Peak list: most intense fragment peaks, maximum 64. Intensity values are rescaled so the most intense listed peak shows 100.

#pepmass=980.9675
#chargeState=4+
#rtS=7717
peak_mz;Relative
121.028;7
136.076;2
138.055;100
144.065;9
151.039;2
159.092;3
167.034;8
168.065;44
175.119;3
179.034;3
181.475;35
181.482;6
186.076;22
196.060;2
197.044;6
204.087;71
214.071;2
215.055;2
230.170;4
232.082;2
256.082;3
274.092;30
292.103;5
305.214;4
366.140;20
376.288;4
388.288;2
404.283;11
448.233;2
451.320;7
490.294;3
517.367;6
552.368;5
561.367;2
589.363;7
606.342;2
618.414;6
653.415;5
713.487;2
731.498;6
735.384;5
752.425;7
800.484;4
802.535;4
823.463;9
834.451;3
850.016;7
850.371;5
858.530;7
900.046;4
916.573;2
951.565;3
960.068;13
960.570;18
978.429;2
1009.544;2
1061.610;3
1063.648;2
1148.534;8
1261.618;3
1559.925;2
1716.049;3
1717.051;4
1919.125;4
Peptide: (+304.21)-VLTLAN(+2204.77)FTTK(+304.21) (fairly confident)
Modifications: a TMTpro tag on the N-terminus, an N-glycan of composition HexNAc4Hex5NeuAc2 on N6 and a TMTpro tag on K10; Monoisotopic mass: 3919.8203 Da; Source protein: Thy-1 membrane glycoprotein (Thy1, P01831); Position in protein: 89-98; Precursor neutral mass: 3919.841 Da; Order taken from the database: none
Fragment ions: 451.320 -> y1 | 552.368 -> y2 | 653.415 -> y3 | 800.484 -> y4 | 404.283 -> b1 | 517.367 -> b2 | 618.414 -> b3 | 731.498 -> b4 | 802.535 -> b5 | 916.573 -> b6 | 1063.648 -> b7 | 713.487 -> b4-H2O | 376.288 -> a1 | 138.055 -> ox HexNAc fragment | 144.065 -> ox HexNAc fragment | 168.065 -> ox HexNAc-2H2O | 186.076 -> ox HexNAc-H2O | 204.087 -> ox HexNAc | 274.092 -> ox NeuAc-H2O | 292.103 -> ox NeuAc | 366.140 -> ox HexHexNAc | 858.530 -> Y0++ | 960.068 -> Y1++ | 1061.610 -> Y2++ | 1716.049 -> Y0 | 1919.125 -> Y1 | 305.214 -> tag ion | 960.570 -> Y1++ 13C | 1717.051 -> Y0 13C

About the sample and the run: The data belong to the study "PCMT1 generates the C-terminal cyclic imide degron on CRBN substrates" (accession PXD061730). Species in the dataset: Homo sapiens and Mus musculus. Sample conditions: run type: fraction series; material: hippocampus; tmt channels: wild type and Crbn knockout mice (4 each); fraction: 4. The peptides result from digestion with trypsin. Recorded with HCD fragmentation (instrument: Orbitrap Eclipse).